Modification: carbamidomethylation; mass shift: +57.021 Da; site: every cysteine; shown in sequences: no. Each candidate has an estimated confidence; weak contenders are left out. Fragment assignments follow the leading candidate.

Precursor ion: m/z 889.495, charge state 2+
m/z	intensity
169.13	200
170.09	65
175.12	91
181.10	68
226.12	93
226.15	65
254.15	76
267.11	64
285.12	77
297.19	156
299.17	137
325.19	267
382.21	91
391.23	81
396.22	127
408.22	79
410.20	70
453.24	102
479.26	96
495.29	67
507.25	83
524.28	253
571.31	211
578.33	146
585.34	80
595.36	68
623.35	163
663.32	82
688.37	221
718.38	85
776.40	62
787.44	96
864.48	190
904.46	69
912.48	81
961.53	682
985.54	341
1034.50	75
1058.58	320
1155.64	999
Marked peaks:
1155.64: y11
961.53: y9
1058.58: y10
325.19: b4
524.28: b6
571.31: y5
864.48: y8
623.35: b7
297.19: a4
578.33: y11^2+
299.17: int(VQA)
396.22: int(PVQA)
453.24: b5
226.12: b3
382.21: int(GPVQ)
507.25: b6-17
391.23: int(VPPP)
585.34: int(PPPPPV)
254.15: int(GPV)
595.36: a7
495.29: int(PVQAV)
226.15: y2-18
First choice: AGPVQAVPPPPPVPTEPK
Chance of being right: 99%
Chemical formula: C83H132N20O23; Theoretical neutral mass: 1776.9774 Da; Backbone bonds with an ion: 9 of 17; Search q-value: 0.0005; Organism: Homo sapiens; Observed mass: 1776.975 Da; Cleavage: one end was not made by the enzyme

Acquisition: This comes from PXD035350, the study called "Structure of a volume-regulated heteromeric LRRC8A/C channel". Organisms in this study: Homo sapiens and Mus musculus. enzyme=trypsin. Mass spectrometer used: Orbitrap Exploris 480.